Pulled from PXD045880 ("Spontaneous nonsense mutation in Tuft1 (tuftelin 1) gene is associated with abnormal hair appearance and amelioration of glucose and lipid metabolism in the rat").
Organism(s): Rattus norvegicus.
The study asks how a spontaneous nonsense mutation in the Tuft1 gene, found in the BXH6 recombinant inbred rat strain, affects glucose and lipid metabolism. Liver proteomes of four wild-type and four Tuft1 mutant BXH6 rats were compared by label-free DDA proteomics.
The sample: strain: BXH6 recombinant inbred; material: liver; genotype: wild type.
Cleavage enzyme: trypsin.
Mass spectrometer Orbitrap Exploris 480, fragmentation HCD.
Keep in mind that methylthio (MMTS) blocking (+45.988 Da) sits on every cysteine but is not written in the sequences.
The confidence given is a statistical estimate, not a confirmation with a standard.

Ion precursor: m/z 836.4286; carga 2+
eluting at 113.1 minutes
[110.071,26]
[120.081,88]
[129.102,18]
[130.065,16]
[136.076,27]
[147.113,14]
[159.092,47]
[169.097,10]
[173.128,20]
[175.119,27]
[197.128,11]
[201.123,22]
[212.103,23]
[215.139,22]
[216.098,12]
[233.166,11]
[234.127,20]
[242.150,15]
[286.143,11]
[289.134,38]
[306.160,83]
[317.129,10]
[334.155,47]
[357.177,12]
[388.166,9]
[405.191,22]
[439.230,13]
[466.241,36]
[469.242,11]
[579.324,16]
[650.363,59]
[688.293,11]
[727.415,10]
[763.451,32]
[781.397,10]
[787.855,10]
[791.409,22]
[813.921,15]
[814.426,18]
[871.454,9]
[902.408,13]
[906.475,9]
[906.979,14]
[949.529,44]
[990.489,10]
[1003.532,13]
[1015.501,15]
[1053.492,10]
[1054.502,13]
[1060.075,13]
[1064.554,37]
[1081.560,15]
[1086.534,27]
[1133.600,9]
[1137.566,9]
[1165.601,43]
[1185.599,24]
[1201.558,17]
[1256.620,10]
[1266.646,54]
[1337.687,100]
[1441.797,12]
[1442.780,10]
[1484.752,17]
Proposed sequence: TVNTAVALTLSCFGTK
Conf.: fairly high, 90%
Chemical formula: C72H122N18O23S2
Mass error: +3.3 ppm
Explained intensity: 18%
Backbone bonds with an ion: 7 of 15
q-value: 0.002
Taxon: Rattus norvegicus
Observed mass: 1670.843 Da
Residues the ladder does not order: T1-V2, N3-T4, T9-T15
What each peak is:
[110.071,26] (n/a)
[120.081,88] (imm. F)
[129.102,18] (y1-H2O)
[130.065,16] (n/a)
[136.076,27] (n/a)
[147.113,14] (y1)
[159.092,47] (n/a)
[169.097,10] (n/a)
[173.128,20] (a2)
[175.119,27] (n/a)
[197.128,11] (n/a)
[201.123,22] (b2)
[212.103,23] (n/a)
[215.139,22] (n/a)
[216.098,12] (n/a)
[233.166,11] (n/a)
[234.127,20] (n/a)
[242.150,15] (n/a)
[286.143,11] (n/a)
[289.134,38] (n/a)
[306.160,83] (n/a)
[317.129,10] (n/a)
[334.155,47] (n/a)
[357.177,12] (n/a)
[388.166,9] (n/a)
[405.191,22] (n/a)
[439.230,13] (n/a)
[466.241,36] (n/a)
[469.242,11] (b5-H2O)
[579.324,16] (n/a)
[650.363,59] (n/a)
[688.293,11] (n/a)
[727.415,10] (n/a)
[763.451,32] (n/a)
[781.397,10] (n/a)
[787.855,10] (n/a)
[791.409,22] (n/a)
[813.921,15] (n/a)
[814.426,18] (n/a)
[871.454,9] (n/a)
[902.408,13] (y8)
[906.475,9] (n/a)
[906.979,14] (n/a)
[949.529,44] (n/a)
[990.489,10] (n/a)
[1003.532,13] (n/a)
[1015.501,15] (y9)
[1053.492,10] (n/a)
[1054.502,13] (n/a)
[1060.075,13] (n/a)
[1064.554,37] (n/a)
[1081.560,15] (n/a)
[1086.534,27] (y10)
[1133.600,9] (n/a)
[1137.566,9] (n/a)
[1165.601,43] (n/a)
[1185.599,24] (y11)
[1201.558,17] (n/a)
[1256.620,10] (y12)
[1266.646,54] (n/a)
[1337.687,100] (n/a)
[1441.797,12] (n/a)
[1442.780,10] (n/a)
[1484.752,17] (n/a)
Another precursor seems to contribute: WFATTDWIAIYQR/2 at m/z 835.92, with y1 175.119, b2 334.155, b3 405.191, y3 466.241, y4 579.324, y5 650.363, y7 949.529, y8 1064.554, y9 1165.601, y10 1266.646, y11 1337.687, y12 1484.752